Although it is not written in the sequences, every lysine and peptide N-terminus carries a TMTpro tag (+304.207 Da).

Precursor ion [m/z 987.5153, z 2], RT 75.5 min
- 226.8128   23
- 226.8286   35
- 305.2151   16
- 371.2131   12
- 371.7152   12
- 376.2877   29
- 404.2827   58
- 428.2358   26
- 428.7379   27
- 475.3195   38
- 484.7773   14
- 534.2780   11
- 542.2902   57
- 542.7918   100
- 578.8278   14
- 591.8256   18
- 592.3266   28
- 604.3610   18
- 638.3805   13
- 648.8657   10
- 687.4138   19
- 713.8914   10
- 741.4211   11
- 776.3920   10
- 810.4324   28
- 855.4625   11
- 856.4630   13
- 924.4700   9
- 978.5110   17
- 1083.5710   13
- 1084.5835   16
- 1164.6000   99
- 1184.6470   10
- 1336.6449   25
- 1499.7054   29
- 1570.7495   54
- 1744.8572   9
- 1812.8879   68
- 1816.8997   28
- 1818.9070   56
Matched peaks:
m/z 687.4138: y6
m/z 1164.6000: y11
m/z 1336.6449: y13
m/z 1499.7054: y14
m/z 1570.7495: y15
m/z 404.2827: b1
m/z 475.3195: b2
m/z 638.3805: b3
m/z 810.4324: b5
m/z 924.4700: b7
m/z 376.2877: a1
m/z 978.5110: p-H2O²⁺
m/z 305.2151: whole tag
Peptide call: VAYGDGGFSELQSAIR
Probability: 90%
Modifications: only the fixed ones | Theoretical neutral mass: 1973.0179 Da | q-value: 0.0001 | Order not shown by the fragments: G4-D5, F8-E10, L11-R16

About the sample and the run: Digest: trypsin. Mass spectrometer used: Orbitrap Fusion Lumos.